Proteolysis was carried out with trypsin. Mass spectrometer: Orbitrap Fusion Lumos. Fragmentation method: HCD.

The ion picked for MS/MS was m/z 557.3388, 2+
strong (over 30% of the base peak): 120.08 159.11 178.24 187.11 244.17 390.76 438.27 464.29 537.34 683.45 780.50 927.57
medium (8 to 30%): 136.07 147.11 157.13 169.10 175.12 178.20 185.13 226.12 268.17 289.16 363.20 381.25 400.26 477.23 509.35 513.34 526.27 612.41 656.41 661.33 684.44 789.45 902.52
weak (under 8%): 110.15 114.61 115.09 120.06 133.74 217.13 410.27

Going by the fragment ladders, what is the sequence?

Precursor at m/z 557.3388 and 2+, hence neutral mass 1112.663 Da.

Stepping through the y ions from the C-terminus, beginning from water plus a proton (19.018):
y1 147.11: +128.09 = K
y2 244.17: +97.06 = P
y? 400.26: +156.09 = a gap, perhaps R, or G + V
y? 513.34: +113.08 = L/I
y? 612.41: +99.07 = V
y? 683.45: +71.04 = A
y? 780.50: +97.05 = P
y? 927.57: +147.07 = F
MH+ - last y ion: 186.10 = a gap, perhaps S + V

Result: <186.10>FPAVL<156.09>PK, incomplete where a mass is shown. Mass does not tell L from I, so L stands for either.

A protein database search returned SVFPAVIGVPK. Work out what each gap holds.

186.10 = SV (calculated 186.100)
156.09 = GV (calculated 156.090)
Calculated mass 1112.659 Da; observed 1112.663 Da.

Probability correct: 99%
Peak labels: [(120.08, "imm(F)"), (147.11, "y1"), (159.11, "a2"), (169.10, "b2-H2O"), (187.11, "b2"), (244.17, "y2"), (268.17, "int. PAV"), (381.25, "int. PAVI"), (390.76, "y8++"), (400.26, "y4"), (438.27, "int. PAVIG"), (464.29, "y9++"), (513.34, "y5"), (537.34, "int. PAVIGV"), (612.41, "y6"), (683.45, "y7"), (780.50, "y8"), (927.57, "y9")]